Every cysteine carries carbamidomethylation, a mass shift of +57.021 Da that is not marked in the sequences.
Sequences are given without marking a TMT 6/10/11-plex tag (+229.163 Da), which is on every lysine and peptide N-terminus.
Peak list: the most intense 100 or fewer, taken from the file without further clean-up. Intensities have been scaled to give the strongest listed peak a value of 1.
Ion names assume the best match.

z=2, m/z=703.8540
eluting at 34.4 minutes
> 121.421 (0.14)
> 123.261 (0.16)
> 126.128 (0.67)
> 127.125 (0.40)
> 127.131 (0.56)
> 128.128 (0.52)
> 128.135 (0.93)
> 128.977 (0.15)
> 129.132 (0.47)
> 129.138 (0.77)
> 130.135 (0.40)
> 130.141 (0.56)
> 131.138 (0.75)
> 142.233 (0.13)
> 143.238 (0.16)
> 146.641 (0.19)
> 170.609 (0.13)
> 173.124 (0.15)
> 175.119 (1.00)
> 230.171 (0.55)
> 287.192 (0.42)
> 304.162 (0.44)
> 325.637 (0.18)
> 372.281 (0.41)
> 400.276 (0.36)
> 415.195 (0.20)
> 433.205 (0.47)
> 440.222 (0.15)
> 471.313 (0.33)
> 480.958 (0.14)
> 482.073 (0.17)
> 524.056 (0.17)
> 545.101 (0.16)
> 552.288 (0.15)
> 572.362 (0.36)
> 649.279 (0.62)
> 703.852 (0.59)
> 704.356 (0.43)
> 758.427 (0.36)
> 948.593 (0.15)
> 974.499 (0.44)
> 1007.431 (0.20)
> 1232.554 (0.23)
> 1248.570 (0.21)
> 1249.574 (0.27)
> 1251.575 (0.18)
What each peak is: y1 at 175.12, y2 at 304.16, y3 at 433.21, y5 at 649.28, y9 at 1007.43, b1 at 287.19, b2 at 400.28, b3 at 471.31, b4 at 572.36, b6 at 758.43, b8 at 974.50, y3-H2O at 415.20, a2 at 372.28, p++ at 703.85, intact tag at 230.17, reporter ion at 126.13, reporter ion at 127.13, reporter ion at 127.13, reporter ion at 128.13, reporter ion at 128.14, reporter ion at 129.13, reporter ion at 129.14, reporter ion at 130.14, reporter ion at 130.14, reporter ion at 131.14, p++ 13C at 704.36
Rank 1: GIATADTDEER
Estimated probability: 99%
Mods: only the fixed ones
Chemical formula: C54[13C]4H96N15[15N]O24
Monoisotopic mass: 1405.6888 Da
Cleavages seen: 8 of 10
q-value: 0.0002
Protein: Caspase-12 (Casp12, O08736)
Location: 313-323
Taxon: Mus musculus
Residues the ladder does not order: A5-D6, T7-D8

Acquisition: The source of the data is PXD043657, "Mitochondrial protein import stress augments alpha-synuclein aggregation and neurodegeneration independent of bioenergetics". The analysed material came from Mus musculus. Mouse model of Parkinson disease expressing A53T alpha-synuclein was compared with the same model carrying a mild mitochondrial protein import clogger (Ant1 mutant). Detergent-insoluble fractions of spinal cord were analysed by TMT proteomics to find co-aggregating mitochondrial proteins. The sample: material: spinal cord, Triton X-100 insoluble fraction; extract: 0.5% Triton X-100 insoluble fraction. Cleaved with trypsin. The mass spectrometer used for acquisition was Orbitrap Fusion Lumos.